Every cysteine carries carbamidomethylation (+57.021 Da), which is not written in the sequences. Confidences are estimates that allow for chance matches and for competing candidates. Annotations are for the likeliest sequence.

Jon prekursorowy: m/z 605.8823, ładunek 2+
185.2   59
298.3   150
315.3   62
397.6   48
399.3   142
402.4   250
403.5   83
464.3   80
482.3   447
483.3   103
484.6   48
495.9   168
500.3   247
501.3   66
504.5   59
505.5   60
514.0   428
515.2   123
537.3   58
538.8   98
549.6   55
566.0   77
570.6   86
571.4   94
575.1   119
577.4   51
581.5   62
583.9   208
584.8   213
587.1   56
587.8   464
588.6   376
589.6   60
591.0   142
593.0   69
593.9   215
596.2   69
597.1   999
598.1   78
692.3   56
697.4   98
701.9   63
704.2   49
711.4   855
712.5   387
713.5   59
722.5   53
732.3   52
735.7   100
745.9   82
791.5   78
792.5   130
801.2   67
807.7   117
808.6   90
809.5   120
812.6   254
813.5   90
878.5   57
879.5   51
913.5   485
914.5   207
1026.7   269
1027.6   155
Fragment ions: 315.3 = y3 +PAK, 402.4 = y4 +S, 711.4 = y7 +PVI, 812.6 = y8 +T, 913.5 = y9 +T, 1026.7 = y10 +L, 514.0 = y10^2+, 570.6 = y11^2+ +I, 185.2 = b2 +AI, 298.3 = b3 +L, 399.3 = b4 +T, 500.3 = b5 +T, 809.5 = b8 +PVI, 482.3 = b5-H2O, 791.5 = b8-H2O, 878.5 = b9-H2O, 597.1 = prec-H2O^2+, 403.5 = y4 isotope, 483.3 = b5-H2O isotope, 501.3 = b5 isotope, 712.5 = y7 isotope, 813.5 = y8 isotope, 914.5 = y9 isotope, 1027.6 = y10 isotope
Suggested sequence: AILTTPVISPAK - 99%
Mods: none
Elemental formula: C56H99N13O16
Mass error: +13.8 ppm
Explained intensity: 59%
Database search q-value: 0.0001
Measured neutral mass: 1209.750 Da

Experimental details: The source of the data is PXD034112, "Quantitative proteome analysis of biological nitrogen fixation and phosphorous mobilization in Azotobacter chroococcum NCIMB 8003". Recorded for this sample: organism: Azotobacter chroococcum; strain: NCIMB 8003; material: cells. Digestion of the proteins employed trypsin. Measured on Orbitrap Fusion (CID). Fragment tolerance: 0.5 m/z.